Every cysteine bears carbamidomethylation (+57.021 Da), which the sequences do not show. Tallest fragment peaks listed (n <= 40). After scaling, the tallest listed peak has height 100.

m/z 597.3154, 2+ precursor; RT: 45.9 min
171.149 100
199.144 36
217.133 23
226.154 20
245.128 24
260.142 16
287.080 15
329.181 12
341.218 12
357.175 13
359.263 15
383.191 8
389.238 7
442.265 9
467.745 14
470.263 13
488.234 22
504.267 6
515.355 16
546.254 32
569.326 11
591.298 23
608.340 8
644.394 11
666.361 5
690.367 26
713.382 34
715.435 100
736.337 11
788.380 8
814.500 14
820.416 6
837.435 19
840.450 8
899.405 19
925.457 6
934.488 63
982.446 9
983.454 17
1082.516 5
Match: MKPFVSDIEK [99%]
Modified residues: none
Formula: C54H88N12O16S
Bond coverage: 6 of 9
Protein match: Type-4 ice-structuring protein LS-12 (AFP4, B5XDA4)
Organism: Salmo salar
Measured neutral mass: 1192.616 Da
Cleavage: one end was not made by the enzyme
Matched peaks: 934.488 -> y8 | 546.254 -> int. PFVSD | 690.367 -> b6 | 591.298 -> y5 | 837.435 -> y7 | 260.142 -> b2 | 467.745 -> y8^2+ | 389.238 -> y3 | 504.267 -> b4 | 820.416 -> y7-NH3

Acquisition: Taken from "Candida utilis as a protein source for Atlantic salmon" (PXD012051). The biological material was derived from Salmo salar. The sample: material: blood plasma. Enzyme: trypsin. The experiment used Q Exactive as its mass spectrometer.